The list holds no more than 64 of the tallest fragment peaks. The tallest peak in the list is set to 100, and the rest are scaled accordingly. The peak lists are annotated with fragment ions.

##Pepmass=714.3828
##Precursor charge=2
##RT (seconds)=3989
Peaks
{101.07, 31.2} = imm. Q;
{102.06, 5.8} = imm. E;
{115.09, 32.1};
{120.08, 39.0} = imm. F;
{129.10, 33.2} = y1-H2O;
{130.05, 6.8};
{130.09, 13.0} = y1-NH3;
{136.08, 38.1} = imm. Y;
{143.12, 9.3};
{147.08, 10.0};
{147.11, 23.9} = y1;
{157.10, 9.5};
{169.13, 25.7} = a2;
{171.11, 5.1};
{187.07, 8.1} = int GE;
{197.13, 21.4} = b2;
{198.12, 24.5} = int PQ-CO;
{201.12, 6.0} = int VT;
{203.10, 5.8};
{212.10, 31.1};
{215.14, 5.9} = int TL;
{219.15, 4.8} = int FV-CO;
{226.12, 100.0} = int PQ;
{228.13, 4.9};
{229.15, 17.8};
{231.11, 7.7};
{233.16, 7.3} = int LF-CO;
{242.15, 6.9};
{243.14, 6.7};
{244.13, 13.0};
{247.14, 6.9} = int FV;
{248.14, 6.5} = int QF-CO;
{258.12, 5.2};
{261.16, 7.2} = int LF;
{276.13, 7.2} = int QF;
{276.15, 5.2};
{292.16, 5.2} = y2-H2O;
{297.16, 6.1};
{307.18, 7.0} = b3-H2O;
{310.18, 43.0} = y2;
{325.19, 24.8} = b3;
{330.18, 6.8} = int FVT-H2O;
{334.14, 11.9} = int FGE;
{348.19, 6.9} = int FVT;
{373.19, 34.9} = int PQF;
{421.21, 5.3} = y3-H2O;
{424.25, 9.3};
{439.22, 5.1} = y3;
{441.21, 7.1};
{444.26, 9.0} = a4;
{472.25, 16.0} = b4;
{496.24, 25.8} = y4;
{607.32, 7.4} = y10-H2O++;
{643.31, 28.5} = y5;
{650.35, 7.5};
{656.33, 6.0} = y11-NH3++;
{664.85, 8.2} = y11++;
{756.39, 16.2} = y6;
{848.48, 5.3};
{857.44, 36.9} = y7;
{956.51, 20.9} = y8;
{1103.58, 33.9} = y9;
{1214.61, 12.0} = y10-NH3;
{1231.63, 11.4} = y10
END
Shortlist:
1. VPQFVTLFGEYK, almost certain, 99%
Mods: none; Elemental formula: C70H102N14O18; Bond coverage: 11 of 11; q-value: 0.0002; Protein match: Phycobiliprotein ApcE (apcE, P28035); Location: 433-444; Organism: Synechococcus sp.; Precursor neutral mass: 1426.751 Da

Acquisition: This one is from Synechococcus elongatus PCC 7942 = FACHB-805. Sample conditions: strain: PCC 7942; material: isolated thylakoid membranes; genotype: wild type; medium: BG11; treatment: growth light (40 µmol photons m-2 s-1); time: 14 days. The digestion used trypsin. The data come from Q Exactive.